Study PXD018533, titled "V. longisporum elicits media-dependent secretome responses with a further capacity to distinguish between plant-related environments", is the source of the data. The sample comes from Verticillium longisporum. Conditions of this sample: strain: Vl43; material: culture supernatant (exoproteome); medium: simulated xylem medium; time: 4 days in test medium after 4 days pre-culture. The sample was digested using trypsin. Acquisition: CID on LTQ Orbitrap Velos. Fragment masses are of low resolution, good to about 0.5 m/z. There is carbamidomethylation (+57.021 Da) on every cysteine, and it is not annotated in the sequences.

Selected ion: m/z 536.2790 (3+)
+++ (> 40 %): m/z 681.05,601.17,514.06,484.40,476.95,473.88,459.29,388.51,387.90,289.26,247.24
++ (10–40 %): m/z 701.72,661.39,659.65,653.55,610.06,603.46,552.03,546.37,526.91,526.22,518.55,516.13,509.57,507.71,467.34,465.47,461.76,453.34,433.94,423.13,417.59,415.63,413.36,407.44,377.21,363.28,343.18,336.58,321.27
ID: VFDALDPFGVSAVGGR
Match confidence: probable
Modified residues: none | Elemental formula: C73H111N19O22 | Calculated monoisotopic mass: 1605.8151 Da | Matched intensity: 23% | Precursor neutral mass: 1605.815 Da | Order not fixed by the main ion series: V1-F2, D3-D6, P7-F8, G9-S11, A12-V13, G14-R16
Interpreted peaks: y(5) 459.29, b(2) 247.24, y(3) 289.26, y(10)++ 473.88, y(14)++ 681.05, y(6) or b(5) 546.37, b(8)++ 453.34, b(6) 661.39